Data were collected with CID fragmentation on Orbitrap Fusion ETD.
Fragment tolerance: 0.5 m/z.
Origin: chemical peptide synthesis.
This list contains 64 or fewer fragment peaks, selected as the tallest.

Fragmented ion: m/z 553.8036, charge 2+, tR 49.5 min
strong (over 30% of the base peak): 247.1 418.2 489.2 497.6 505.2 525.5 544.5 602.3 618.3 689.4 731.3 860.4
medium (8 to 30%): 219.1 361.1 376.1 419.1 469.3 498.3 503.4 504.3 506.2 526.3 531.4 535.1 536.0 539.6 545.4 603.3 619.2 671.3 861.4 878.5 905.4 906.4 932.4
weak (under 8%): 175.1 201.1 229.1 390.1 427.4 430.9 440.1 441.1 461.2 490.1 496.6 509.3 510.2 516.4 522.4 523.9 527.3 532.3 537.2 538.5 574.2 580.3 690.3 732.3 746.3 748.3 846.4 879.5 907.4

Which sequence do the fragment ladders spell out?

The precursor at m/z 553.8036 with charge 2+ has a neutral mass of 1105.593 Da.

Reading the y ions from the C-terminus, with water plus a proton (19.018) as the start:
y1 175.1: +156.1 = R
y2 361.1: +186.0 = W
y3 418.2: +57.1 = G
y4 505.2: +87.0 = S
y5 618.3: +113.1 = L/I
y6 731.3: +113.0 = L/I
y7 860.4: +129.1 = E
From: last y ion; to: whole peptide (MH+); difference: 246.2 = a mass that would fit D + M, or F + V, or M(+15.99) + V

Series: b; read from: N-terminus; start: a proton (1.007):
b2 247.1: +246.1 = a mass that would fit D + M, or F + V, or M(+15.99) + V
b3 376.1: +129.0 = E
b4 489.2: +113.1 = L/I
b5 602.3: +113.1 = L/I
b6 689.4: +87.1 = S
b7 746.3: +56.9 = G
b8 932.4: +186.1 = W
From the last b ion up to MH+ less water: 156.2 = R

From these steps alone: {246.1}ELLSGWR. I and L are not distinguished.

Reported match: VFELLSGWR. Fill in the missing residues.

VF weighs 246.137, for the gap of 246.1.
The peptide's calculated mass is 1105.592 Da.

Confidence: near certain
Fragment matches:
mz,ion
544.5,p-H2O²⁺
505.2,y4
860.4,y7
418.2,y3
602.3,b5
618.3,y5
731.3,y6
489.2,b4
689.4,b6
247.1,b2
219.1,a2
861.4,y7+i
376.1,b3
671.3,b6-H2O
506.2,y4+i
361.1,y2
419.1,y3+i
504.3,y8²⁺
619.2,y5+i
603.3,b5+i
932.4,b8
732.3,y6+i
229.1,b2-H2O
490.1,b4+i
746.3,b7
690.3,b6+i
175.1,y1